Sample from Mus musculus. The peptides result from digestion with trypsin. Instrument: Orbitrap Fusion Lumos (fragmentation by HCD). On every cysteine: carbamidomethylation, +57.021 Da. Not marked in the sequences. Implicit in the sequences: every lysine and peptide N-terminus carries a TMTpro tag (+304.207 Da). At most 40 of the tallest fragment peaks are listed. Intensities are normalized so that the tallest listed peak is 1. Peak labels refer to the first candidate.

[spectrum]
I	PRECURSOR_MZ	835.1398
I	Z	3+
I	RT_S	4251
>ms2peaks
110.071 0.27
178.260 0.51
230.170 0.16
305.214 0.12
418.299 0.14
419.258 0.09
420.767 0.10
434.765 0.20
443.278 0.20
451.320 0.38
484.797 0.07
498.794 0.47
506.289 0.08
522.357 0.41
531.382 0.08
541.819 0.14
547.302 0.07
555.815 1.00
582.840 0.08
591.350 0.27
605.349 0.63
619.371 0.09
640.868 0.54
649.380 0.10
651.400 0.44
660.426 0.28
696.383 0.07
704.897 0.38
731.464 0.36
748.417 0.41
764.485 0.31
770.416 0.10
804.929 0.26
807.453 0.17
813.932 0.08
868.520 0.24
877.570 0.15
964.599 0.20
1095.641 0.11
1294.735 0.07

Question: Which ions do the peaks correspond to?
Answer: imm(H) = 110.071, tag ion = 305.214, b1 = 418.299, b5^2+ = 434.765, y1 = 451.320, b6^2+ = 498.794, y2 = 522.357, b2 = 531.382, b7-17^2+ = 547.302, b7^2+ = 555.815, b8^2+ = 605.349, b9^2+ = 640.868, y3 = 651.400, b3 = 660.426, b10-17^2+ = 696.383, b10^2+ = 704.897, b4 = 731.464, y4 = 764.485, b11^2+ = 770.416, b12-18^2+ = 804.929, b12^2+ = 813.932, b5 = 868.520, y5 = 877.570, y6 = 964.599, y7 = 1095.641, y9 = 1294.735

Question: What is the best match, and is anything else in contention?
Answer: ILEAHQNVAQMSLIEAK
Est. probability: 90%

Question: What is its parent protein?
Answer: Fermitin family homolog 2 (Fermt2, Q8CIB5), residues 539 to 555.